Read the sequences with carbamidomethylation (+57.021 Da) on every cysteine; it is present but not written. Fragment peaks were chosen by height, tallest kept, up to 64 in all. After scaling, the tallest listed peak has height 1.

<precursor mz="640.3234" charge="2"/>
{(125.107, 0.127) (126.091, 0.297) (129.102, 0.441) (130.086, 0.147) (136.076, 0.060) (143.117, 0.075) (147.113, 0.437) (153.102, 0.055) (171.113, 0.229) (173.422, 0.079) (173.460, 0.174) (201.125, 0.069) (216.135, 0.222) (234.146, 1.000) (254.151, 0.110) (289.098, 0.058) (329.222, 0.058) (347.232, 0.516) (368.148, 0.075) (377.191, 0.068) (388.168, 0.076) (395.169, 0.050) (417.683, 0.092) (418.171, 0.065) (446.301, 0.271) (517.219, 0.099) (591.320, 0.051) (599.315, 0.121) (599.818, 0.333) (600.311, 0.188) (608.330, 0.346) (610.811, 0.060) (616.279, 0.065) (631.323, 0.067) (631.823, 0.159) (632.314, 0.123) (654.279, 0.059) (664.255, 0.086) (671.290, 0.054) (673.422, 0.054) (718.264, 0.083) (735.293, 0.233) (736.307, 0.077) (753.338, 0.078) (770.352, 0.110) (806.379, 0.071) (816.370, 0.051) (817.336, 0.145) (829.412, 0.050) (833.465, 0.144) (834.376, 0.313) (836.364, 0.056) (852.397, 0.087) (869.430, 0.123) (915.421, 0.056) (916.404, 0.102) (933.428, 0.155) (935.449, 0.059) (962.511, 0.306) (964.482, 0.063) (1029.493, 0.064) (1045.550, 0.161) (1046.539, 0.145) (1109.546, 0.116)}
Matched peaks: 147.113 -> y1, 234.146 -> y2, 347.232 -> y3, 446.301 -> y4, 673.422 -> y6, 833.465 -> y7, 962.511 -> y8, 1109.546 -> y9, 171.113 -> b1, 735.293 -> b5, 368.148 -> b5++, 417.683 -> b6++, 933.428 -> b7, 129.102 -> y1-H2O, 130.086 -> y1-NH3, 216.135 -> y2-H2O, 329.222 -> y3-H2O, 1045.550 -> y9-CH4SO, 254.151 -> b2-CH4SO, 671.290 -> b5-CH4SO, 718.264 -> b5-NH3, 817.336 -> b6-NH3, 869.430 -> b7-CH4SO, 915.421 -> b7-H2O, 916.404 -> b7-NH3, 1029.493 -> b8-NH3, 143.117 -> a1, 608.330 -> prec-CH4SO++, 631.323 -> prec-H2O++, 631.823 -> prec-NH3++, 201.125 -> int LS, 289.098 -> int CQ, 388.168 -> int CQV
Sequence: [Acetyl]-KM[Oxidation]ECQVVLSK (fairly high)
Error: +0.8 ppm
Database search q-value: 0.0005
Residues whose order the peaks leave open: none

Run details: The biological source of the sample is Fusobacterium nucleatum subsp. nucleatum ATCC 23726. Recorded for this sample: strain: ATCC 23726. The protein sample was treated with trypsin for digestion. Mass spectrometer Orbitrap Fusion, fragmentation HCD.